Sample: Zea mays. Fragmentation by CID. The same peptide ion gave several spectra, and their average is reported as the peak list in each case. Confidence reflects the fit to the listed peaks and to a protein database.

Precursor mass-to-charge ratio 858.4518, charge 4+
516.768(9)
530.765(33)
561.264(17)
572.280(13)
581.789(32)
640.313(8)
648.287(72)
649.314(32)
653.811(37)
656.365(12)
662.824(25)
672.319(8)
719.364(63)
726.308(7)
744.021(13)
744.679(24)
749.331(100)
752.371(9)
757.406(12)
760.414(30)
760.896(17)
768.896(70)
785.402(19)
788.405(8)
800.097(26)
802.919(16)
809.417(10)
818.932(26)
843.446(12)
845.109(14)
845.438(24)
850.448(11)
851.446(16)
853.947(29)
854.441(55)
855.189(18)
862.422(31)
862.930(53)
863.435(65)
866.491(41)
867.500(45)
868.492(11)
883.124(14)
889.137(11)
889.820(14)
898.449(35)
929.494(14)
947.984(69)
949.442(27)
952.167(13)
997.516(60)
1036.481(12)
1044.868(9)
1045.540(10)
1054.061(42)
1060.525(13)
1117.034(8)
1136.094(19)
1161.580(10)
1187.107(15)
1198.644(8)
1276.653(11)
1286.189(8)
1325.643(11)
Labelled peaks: 561.264 is y4, 648.287 is y5 +S, 749.331 is y6 +T, 862.422 is y7 +L, 949.442 is y8 +S, 1036.481 is y9 +S, 862.930 is y15²⁺, 898.449 is y16²⁺ +A, 947.984 is y17²⁺ +V, 997.516 is y18²⁺ +V, 1054.061 is y19²⁺ +L, 757.406 is y20³⁺ +Y, 672.319 is b6, 785.402 is b7 +I, 1060.525 is b10 +FGA, 530.765 is b10²⁺, 1161.580 is b11 +T, 662.824 is b12²⁺ +Y, 719.364 is b13²⁺ +L, 768.896 is b14²⁺ +V, 853.947 is b16²⁺ +VA, 1045.540 is y19-NH3²⁺, 572.280 is b11-H2O²⁺, 653.811 is b12-H2O²⁺, 809.417 is b15-H2O²⁺, 845.438 is b16-NH3²⁺, 1276.653 is b24-NH3²⁺, 854.441 is b16²⁺ iso1, 863.435 is y15²⁺ iso1
Sequence: TTRPDTIFGATYLVVAPEHVLLSSLTSEEQR
Estimated confidence: confident
Not ruled out: none found
Modifications: none; Calculated monoisotopic mass: 3429.7780 Da; Backbone bonds with an ion: 15 of 30; Stretches of unproven order: T1-T6, F8-A10, P17-L22, E28-R31